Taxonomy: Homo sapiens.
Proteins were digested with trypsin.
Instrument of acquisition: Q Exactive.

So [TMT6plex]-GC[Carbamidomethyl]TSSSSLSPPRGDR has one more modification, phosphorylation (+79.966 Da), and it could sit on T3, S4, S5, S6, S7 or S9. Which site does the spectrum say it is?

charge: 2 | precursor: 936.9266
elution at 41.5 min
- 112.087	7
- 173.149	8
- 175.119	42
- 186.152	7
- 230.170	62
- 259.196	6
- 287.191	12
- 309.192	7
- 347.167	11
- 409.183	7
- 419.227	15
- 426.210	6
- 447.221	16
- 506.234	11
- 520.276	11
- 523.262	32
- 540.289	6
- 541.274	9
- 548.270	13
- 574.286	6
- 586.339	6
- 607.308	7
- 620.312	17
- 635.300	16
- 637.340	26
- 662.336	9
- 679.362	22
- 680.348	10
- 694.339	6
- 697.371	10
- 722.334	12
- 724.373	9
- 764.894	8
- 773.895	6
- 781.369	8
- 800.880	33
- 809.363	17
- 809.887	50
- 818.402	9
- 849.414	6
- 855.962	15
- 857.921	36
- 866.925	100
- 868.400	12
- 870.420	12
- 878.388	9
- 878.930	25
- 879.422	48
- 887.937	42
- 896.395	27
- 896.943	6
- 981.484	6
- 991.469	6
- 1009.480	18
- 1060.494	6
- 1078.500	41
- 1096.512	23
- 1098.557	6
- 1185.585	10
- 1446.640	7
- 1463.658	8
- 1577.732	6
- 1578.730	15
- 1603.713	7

Checked against b7 at 896.395 and b8 at 1009.480: S9 fits, no fit for S7. Evidence: b6 at 809.363, b7 at 896.395 and b8 at 1009.480. Fits S9. Does not fit S6. The evidence from b6 at 809.363, b7 at 896.395 and b8 at 1009.480 fits S9 and not S5. The modification resides on S9; written in full, [TMT6plex]-GC[Carbamidomethyl]TSSSSLS[Phospho]PPRGDR.

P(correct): 99%
Identified fragments: immonium R-NH3 112.087, y1 175.119, whole tag 230.170, a1 259.196, b1 287.191, y3 347.167, a2 419.227, int PRGD 426.210, b2 447.221, a3 520.276, int PPRGD 523.262, b3 548.270, a4 607.308, b4 635.300, y6-H2O 679.362, y6-NH3 680.348, a5 694.339, y6 697.371, b5 722.334, a6 781.369, b14-H3PO4²⁺ 800.880, b6 809.363, a7 868.400, b7-H2O 878.388, p-H3PO4²⁺ 887.937, b7 896.395, a8 981.484, b8-H2O 991.469, b8 1009.480, b9-H3PO4 1078.500